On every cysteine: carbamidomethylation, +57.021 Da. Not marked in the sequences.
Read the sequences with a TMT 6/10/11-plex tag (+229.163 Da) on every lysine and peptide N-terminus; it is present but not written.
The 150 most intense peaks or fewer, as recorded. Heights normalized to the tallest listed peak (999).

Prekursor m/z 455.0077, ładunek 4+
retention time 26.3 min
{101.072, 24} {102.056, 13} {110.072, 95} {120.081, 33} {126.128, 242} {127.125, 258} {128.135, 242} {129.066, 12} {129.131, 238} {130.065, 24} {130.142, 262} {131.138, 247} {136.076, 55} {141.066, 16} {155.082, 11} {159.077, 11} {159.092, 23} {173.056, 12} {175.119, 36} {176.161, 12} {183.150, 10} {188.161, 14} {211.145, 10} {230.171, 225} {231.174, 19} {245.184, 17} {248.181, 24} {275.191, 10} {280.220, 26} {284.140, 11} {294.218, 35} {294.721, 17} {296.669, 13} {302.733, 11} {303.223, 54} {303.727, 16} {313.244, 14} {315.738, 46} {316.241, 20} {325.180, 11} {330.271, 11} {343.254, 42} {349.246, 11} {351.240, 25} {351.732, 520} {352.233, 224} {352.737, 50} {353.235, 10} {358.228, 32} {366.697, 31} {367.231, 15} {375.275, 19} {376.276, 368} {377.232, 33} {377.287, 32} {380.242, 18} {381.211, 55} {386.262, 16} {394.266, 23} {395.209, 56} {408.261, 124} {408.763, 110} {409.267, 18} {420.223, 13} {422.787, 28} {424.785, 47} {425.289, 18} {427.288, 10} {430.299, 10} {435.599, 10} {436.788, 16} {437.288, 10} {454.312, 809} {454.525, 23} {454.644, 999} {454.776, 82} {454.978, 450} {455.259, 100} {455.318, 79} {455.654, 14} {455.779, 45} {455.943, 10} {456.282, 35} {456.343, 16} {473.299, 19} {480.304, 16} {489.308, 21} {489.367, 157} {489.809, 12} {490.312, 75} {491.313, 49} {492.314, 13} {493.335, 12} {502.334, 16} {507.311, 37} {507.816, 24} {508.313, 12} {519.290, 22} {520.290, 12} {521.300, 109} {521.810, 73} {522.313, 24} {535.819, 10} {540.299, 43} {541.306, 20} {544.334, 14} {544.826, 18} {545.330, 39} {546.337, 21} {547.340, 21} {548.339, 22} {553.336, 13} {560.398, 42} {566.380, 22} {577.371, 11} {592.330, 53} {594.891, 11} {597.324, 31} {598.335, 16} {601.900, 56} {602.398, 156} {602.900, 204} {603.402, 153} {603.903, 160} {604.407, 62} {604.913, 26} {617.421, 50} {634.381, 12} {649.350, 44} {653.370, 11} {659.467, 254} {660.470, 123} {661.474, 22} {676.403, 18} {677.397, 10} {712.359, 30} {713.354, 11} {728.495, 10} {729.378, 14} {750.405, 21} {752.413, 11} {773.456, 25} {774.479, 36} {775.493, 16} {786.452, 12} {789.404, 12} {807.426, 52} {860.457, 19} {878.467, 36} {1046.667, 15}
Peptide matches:
#1 FYGDQEKDK [confident, 99%]
Modified residues: only the fixed ones
Theoretical neutral mass: 1815.9975 Da
Precursor mass error: +2.3 ppm
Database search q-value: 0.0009
From protein: Calreticulin (Calr, P18418)
Peak identities:
m/z 376.28: y1
m/z 424.79: y3²⁺
m/z 489.31: y4²⁺
m/z 553.34: y5²⁺
m/z 540.30: b2
m/z 597.32: b3
m/z 712.36: b4
m/z 473.30: y2-H2O
m/z 480.30: y4-H2O²⁺
m/z 544.33: y5-H2O²⁺
m/z 544.83: y5-NH3²⁺
m/z 349.25: a1
m/z 101.07: Q immonium
m/z 102.06: E immonium
m/z 120.08: F immonium
m/z 136.08: Y immonium
m/z 230.17: cleaved tag
m/z 126.13: reporter ion
m/z 127.13: reporter ion
m/z 128.14: reporter ion
m/z 129.13: reporter ion
m/z 130.14: reporter ion
m/z 131.14: reporter ion
m/z 231.17: cleaved tag isotope
m/z 425.29: y3²⁺ isotope
m/z 489.81: y4²⁺ isotope
m/z 541.31: b2 isotope

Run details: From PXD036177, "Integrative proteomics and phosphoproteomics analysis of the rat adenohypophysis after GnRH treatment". This one is from Rattus norvegicus. Sample conditions: material: adenohypophysis; multiplexed conditions: negative control and GnRH (gonadorelin) treated. Proteins were digested with trypsin. For these measurements the instrument was Q Exactive HF and fragmentation was done by HCD.